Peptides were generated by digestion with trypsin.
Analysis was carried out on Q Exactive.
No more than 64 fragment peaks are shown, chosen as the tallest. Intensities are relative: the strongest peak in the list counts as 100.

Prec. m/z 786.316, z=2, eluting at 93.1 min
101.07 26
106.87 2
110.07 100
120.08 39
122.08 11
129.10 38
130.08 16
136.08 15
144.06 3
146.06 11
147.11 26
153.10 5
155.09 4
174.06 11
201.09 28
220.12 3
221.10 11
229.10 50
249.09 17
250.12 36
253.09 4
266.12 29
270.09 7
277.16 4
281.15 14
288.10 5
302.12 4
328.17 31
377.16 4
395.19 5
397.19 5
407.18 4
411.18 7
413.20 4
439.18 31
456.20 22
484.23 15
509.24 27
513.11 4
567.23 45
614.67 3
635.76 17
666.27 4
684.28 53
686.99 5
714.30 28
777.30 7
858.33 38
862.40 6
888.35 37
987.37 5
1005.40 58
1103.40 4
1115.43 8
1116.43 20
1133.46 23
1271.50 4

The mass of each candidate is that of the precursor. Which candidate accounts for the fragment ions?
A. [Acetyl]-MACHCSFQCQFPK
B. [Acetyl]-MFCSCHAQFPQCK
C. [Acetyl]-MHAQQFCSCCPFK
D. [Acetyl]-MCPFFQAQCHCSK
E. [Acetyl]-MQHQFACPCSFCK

Option E, [Acetyl]-MQHQFACPCSFCK.

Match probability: 0.99
Explained peaks:
101.07: immonium Q
110.07: immonium H
120.08: immonium F
129.10: y1-H2O
130.08: y1-NH3
146.06: a1
147.11: y1
174.06: b1
250.12: y2
266.12: QH internal
270.09: PCS-H2O internal
288.10: PCS internal
302.12: b2
397.19: y3
411.18: a3
439.18: b3
484.23: y4
567.23: b4
635.76: y11++
666.27: y6-H2O
684.28: y6
714.30: b5
777.30: precursor-H2O++
858.33: y8
888.35: b7
1005.40: y9
1116.43: y10-NH3
1133.46: y10